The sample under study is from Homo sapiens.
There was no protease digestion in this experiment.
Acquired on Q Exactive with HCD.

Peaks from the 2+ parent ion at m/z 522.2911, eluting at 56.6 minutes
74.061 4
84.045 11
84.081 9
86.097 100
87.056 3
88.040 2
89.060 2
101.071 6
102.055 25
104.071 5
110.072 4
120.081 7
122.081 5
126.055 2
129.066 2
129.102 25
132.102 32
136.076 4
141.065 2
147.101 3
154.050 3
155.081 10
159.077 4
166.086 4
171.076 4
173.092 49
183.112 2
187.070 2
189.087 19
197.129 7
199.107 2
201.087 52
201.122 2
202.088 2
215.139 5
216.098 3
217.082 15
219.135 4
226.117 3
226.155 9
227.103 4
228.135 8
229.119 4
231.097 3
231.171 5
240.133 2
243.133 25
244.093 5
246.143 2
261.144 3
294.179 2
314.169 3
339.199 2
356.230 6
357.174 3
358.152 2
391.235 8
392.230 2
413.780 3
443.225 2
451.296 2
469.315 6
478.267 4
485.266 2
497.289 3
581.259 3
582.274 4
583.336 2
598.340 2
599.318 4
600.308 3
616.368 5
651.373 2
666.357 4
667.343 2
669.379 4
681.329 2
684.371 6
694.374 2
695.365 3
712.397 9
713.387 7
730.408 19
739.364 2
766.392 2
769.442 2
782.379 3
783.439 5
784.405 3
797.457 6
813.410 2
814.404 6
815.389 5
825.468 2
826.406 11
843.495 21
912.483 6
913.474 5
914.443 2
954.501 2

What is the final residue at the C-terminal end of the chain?
That is leucine or isoleucine (L/I).

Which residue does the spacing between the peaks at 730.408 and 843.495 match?
The gap comes to 113.087. The residue that fits is leucine or isoleucine (L/I), residue mass 113.084.

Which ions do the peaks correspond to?
mz,ion
84.05,imm(E-H2O)
84.08,imm(K-NH3)
86.10,imm(L/I)
87.06,imm(N)
102.06,imm(E)
132.10,y1
173.09,a2
201.09,b2
216.10,internal NE-CO
228.14,internal IN
243.13,y2-H2O
244.09,internal NE
261.14,y2
314.17,b3
356.23,internal INK
357.17,y3-H2O
469.32,internal INKL
616.37,y5
712.40,y6-H2O
713.39,y6-NH3
730.41,y6
783.44,b7
843.50,y7
912.48,b8

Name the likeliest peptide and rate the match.
AEINKLNEL [99%]